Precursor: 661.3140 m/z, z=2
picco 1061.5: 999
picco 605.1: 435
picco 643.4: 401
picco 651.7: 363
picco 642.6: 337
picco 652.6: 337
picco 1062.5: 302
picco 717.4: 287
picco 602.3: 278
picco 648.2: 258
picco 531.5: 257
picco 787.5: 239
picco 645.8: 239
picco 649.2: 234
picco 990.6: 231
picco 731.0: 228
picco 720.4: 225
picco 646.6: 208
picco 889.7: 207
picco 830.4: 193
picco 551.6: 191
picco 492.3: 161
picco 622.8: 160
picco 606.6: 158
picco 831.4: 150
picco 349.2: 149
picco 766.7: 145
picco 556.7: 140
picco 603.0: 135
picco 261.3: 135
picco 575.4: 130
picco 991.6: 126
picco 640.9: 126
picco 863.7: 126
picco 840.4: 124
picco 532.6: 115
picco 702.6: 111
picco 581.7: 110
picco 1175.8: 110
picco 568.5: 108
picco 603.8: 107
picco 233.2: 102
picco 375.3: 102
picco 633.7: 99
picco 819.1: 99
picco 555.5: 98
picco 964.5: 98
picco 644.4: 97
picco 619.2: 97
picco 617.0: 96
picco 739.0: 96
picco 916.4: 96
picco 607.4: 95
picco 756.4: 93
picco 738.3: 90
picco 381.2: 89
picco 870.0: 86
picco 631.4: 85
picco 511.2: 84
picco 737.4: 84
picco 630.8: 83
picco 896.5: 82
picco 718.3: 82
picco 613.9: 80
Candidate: IFAC(+57.02)LDPDGWK
Posterior probability: 98%
PTMs: carbamidomethylation on C4 | Theoretical neutral mass: 1320.6173 Da | Explained intensity: 31% | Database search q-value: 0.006 | From protein: Lactoylglutathione lyase (KP509_04G088800, A0A8T2V280) | Residues the ladder does not order: A3-C4, P7-K11
Annotated peaks: 602.3: y5, 717.4: y6 +D, 830.4: y7 +L, 1061.5: y9 +AC(+57.02), 531.5: y9++, 605.1: y10++ +F, 261.3: b2 +IF, 492.3: b4 +AC(+57.02), 720.4: b6 +LD, 233.2: a2, 718.3: y6 13C, 1062.5: y9 13C

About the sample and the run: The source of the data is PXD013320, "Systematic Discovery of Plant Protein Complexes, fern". The sample analysed here came from Ceratopteris richardii. The digesting enzyme was trypsin. The data come from Orbitrap Fusion. Fragment tolerance: 0.5 m/z.